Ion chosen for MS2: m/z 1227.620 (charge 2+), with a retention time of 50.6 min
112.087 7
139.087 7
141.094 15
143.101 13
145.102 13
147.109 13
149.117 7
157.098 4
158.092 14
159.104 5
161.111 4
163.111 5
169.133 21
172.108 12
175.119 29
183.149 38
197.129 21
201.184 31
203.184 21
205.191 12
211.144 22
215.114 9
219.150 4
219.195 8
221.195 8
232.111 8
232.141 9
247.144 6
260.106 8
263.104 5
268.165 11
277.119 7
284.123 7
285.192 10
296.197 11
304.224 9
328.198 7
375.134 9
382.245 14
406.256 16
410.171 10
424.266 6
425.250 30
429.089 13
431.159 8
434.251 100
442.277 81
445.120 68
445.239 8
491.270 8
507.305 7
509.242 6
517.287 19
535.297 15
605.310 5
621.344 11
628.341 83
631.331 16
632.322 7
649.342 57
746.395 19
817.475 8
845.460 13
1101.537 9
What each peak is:
- y1, 175.12
- y2, 232.14
- y4, 442.28
- y6, 628.34
- y10, 1101.54
- b1, 434.25
- b2, 535.30
- b3, 649.34
- b4, 746.40
- b5, 845.46
- y1-17, 158.09
- y2-17, 215.11
- y3-17, 328.20
- y4-18, 424.27
- y4-17, 425.25
- b2-18, 517.29
- b3-18, 631.33
- b3-17, 632.32
- a1, 406.26
- a2, 507.31
- a3, 621.34
- a5, 817.48
- internal PV-28, 169.13
- internal PL-28, 183.15
- internal PV, 197.13
- internal PL, 211.14
- internal VF-28, 219.15
- internal VC[+57.0215]-28, 232.11
- internal VF, 247.14
- internal VC[+57.0215], 260.11
- internal FD, 263.10
- internal PLG, 268.17
- internal GEP, 284.12
- internal PVV, 296.20
- internal DVC[+57.0215], 375.13
- internal FFD, 410.17
- internal VFFD, 509.24
- imm R-17, 112.09
Candidates, best first:
1. [+304.2054]-ETNPVVFFDVC[+57.0215]VDGEPLGR - 99%
Modified residues: an iTRAQ 8-plex tag on the N-terminus and carbamidomethylation on C11; Elemental formula: C102[13C]7H168N27[15N]O34S; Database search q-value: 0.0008; Measured neutral mass: 2453.225 Da; Residues the ladder does not order: V6-D9, V10-D13, G14-E15, P16-L17

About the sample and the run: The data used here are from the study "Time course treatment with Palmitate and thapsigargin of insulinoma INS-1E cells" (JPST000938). The biological source of the sample is Rattus rattus. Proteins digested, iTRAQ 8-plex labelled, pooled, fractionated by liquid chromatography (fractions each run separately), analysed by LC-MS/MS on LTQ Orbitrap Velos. Conditions of this sample: material: INS-1E insulinoma cells; strain: INS-1E. Protein digestion was performed with trypsin. The spectra come from LTQ Orbitrap Velos, and fragmentation was by HCD.